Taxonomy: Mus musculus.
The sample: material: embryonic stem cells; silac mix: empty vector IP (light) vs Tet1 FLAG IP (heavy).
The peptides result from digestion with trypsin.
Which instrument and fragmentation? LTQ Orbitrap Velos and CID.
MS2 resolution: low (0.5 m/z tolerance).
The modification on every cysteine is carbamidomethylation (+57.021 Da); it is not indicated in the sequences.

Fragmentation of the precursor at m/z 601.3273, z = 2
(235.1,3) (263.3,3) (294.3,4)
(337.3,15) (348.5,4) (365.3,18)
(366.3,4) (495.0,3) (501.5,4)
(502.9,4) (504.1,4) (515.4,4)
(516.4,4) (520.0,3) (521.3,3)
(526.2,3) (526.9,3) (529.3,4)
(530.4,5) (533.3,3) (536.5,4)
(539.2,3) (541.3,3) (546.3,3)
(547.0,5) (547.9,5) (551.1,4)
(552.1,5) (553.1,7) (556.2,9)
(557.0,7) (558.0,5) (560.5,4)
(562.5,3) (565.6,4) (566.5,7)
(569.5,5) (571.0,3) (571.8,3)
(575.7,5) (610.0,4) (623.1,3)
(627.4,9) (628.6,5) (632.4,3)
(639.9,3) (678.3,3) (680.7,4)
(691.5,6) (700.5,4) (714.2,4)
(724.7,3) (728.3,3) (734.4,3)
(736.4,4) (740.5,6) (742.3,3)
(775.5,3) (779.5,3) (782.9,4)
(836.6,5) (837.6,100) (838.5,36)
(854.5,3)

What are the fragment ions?
556.2 y4, 627.4 y5, 740.5 y6, 837.6 y7, 365.3 b4, 337.3 a4, 366.3 b4 M+1, 838.5 y7 M+1

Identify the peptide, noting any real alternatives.
VAGHPLAQNER(+10), probability 0.99